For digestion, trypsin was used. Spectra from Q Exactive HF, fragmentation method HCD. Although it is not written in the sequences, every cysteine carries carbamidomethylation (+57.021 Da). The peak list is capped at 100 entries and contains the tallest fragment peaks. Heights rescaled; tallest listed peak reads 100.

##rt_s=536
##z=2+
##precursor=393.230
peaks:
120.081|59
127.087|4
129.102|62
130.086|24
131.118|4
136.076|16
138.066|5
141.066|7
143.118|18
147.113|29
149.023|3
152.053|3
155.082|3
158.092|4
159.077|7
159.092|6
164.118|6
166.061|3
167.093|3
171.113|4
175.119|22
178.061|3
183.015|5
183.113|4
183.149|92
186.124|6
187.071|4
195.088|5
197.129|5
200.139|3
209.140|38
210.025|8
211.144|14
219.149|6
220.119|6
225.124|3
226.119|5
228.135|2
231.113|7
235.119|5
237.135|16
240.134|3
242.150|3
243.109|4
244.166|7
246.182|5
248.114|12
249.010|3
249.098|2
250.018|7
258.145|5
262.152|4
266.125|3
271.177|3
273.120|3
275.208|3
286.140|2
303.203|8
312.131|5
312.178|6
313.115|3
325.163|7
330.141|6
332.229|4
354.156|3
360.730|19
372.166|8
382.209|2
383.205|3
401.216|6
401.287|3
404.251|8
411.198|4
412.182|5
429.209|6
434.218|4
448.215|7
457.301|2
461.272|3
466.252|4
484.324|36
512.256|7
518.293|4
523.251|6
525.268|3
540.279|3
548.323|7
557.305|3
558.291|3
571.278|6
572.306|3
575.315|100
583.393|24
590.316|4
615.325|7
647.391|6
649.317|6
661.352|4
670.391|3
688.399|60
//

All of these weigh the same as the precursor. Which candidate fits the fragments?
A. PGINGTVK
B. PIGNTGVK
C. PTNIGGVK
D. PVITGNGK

It's B: PIGNTGVK. Matches (b and y ions) = 8 for A, 10 for B, 5 for C and 3 for D.

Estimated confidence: 99%
Interpreted peaks: y1-H2O 129.10; y1-NH3 130.09; y1 147.11; a2 183.15; b2 211.14; internal-TGV-H2O 240.13; y2 246.18; internal-TGV 258.15; internal-GNT 273.12; y3 303.20; internal-GNTG 330.14; b4 382.21; y4 404.25; y5 518.29; b6-NH3 523.25; b6 540.28; y6-H2O 557.31; y6-NH3 558.29; y6 575.32; y7-H2O 670.39; y7 688.40